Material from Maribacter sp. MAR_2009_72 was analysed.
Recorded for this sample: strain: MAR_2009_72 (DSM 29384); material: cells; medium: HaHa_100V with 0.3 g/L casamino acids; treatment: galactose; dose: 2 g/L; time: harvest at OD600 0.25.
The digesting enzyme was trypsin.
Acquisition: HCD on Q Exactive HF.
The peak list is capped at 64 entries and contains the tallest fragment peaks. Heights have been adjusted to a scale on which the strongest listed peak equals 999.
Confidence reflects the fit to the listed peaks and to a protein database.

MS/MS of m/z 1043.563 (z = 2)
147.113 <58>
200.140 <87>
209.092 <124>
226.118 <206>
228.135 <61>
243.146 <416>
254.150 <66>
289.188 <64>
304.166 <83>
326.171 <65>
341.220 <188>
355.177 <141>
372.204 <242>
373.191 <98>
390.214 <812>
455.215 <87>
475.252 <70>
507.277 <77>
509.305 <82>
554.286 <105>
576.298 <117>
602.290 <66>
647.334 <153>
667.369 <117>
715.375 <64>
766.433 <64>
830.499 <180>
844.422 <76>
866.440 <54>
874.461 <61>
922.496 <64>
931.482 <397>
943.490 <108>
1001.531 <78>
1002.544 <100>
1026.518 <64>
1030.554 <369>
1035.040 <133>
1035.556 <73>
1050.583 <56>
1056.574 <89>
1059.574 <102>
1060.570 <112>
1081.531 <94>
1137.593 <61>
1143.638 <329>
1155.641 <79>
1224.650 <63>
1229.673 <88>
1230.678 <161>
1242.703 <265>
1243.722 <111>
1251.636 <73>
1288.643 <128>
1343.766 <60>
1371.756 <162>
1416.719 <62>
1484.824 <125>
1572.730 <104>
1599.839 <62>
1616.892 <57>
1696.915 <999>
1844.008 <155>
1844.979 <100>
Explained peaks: y1 at 147.11; y3 at 289.19; y5 at 475.25; y6 at 576.30; y7 at 647.33; y9 at 874.46; y10 at 931.48; y11 at 1030.55; y12 at 1143.64; y13 at 1242.70; y14 at 1371.76; y15 at 1484.82; y17 at 1696.92; y18(2+) at 922.50; b2 at 243.15; b3 at 390.21; b5 at 602.29; b6 at 715.38; b7 at 844.42; b8 at 943.49; b9 at 1056.57; b10 at 1155.64; y2-18 at 200.14; b2-17 at 226.12; b3-18 at 372.20; b3-17 at 373.19; precursor-17(2+) at 1035.04; NI internal at 228.14; PDL internal at 326.17; PDLE internal at 455.22; PDLEV internal at 554.29; PDLEVI internal at 667.37
Best match: NKFPDLEVIVGNIATGEAAK (prob. 99%)
Chemical formula: C93H152N24O30 | Calculated mass: 2085.1106 Da | Explained intensity: 67% | Backbone bonds with an ion: 14 of 19 | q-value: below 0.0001